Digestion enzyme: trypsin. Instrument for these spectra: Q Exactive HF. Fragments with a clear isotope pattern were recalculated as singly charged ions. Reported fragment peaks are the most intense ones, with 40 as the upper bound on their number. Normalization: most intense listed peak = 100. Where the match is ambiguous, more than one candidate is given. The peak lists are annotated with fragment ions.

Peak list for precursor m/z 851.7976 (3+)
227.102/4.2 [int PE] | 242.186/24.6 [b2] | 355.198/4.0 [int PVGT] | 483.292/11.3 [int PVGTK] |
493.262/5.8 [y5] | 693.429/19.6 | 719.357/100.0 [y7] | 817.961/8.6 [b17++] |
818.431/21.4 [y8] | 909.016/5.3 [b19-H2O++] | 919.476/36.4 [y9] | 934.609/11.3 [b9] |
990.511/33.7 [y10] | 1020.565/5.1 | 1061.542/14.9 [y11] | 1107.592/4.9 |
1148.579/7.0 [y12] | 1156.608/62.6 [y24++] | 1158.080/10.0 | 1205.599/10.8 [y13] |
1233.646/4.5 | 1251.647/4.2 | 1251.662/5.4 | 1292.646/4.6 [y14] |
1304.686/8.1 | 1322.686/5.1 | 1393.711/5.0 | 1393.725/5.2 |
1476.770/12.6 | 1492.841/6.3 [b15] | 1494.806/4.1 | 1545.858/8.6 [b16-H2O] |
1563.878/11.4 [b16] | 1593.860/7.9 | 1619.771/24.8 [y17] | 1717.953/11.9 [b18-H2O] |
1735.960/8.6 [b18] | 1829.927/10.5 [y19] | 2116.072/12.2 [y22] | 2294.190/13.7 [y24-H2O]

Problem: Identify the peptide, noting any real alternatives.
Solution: LKPVGTKPIPETSGSAATVPESSTAK, very high

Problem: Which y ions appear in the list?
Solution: y5, y7, y8, y9, y10, y11, y12, y13, y14, y17, y19, y22 and y24.

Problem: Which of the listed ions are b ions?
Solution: b2, b9, b15, b16, b17 and b18.

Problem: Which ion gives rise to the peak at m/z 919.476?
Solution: Peak m/z 919.476 -> y9: the last 9 residues (TVPESSTAK), charge 1+.

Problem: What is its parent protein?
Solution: GLABROUS1 enhancer-binding protein-like (GEBPL, Q9SB42), residues 73 to 98; the same sequence is also encoded elsewhere (other genes: 1).